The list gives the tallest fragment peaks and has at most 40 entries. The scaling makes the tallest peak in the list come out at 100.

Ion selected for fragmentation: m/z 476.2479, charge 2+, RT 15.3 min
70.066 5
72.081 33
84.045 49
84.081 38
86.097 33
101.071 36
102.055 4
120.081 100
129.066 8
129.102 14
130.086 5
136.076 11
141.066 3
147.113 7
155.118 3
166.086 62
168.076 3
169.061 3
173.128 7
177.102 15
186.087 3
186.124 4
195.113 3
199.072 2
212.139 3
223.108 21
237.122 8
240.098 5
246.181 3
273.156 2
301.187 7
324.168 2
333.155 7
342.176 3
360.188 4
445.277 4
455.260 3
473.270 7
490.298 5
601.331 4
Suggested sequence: KGSSLQQGF (high)
Chemical formula: C41H66N12O14
Calculated mass: 950.4821 Da
Matched intensity: 71%
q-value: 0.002
Specificity: one end was not made by the enzyme
Order not shown by the fragments: K1-G2
Marked peaks: 84.045 Q-NH3 immonium, 84.081 K-NH3 immonium, 86.097 L/I immonium, 101.071 Q immonium, 120.081 F immonium, 166.086 y1, 186.087 internal QG, 186.124 b2, 223.108 y2, 273.156 b3, 333.155 y3-H2O, 342.176 b4-H2O, 360.188 b4, 445.277 a5, 455.260 b5-H2O, 473.270 b5, 601.331 b6

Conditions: Proteins were cut into peptides with trypsin. Which fragmentation method? HCD.